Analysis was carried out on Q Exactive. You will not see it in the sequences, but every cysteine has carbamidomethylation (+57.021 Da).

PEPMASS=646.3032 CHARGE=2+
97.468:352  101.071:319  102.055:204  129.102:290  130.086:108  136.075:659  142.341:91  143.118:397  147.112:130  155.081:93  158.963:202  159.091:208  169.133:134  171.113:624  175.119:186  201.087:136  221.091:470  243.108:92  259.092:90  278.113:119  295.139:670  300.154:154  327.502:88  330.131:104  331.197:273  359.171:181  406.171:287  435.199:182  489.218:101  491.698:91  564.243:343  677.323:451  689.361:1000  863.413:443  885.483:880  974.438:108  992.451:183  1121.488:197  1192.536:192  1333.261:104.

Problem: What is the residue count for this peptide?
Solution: Peptide length = 10 residues.

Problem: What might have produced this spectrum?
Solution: VAEEWLECQK
Probability correct: 99%

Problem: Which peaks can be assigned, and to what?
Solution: 101.071 is imm Q, 102.055 is imm E, 129.102 is y1-H2O, 130.086 is y1-NH3, 143.118 is a2, 147.112 is y1, 159.091 is imm W, 171.113 is b2, 300.154 is b3, 330.131 is internal-AEE, 435.199 is y3, 564.243 is y4, 677.323 is y5, 863.413 is y6, 974.438 is y7-H2O, 992.451 is y7, 1121.488 is y8, 1192.536 is y9

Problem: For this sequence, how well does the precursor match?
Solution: Compared with the calculated m/z (646.3030), the error amounts to +0.3 ppm.

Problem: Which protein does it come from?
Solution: Protein FAM193A (FAM193A, P78312), residues 128 to 137.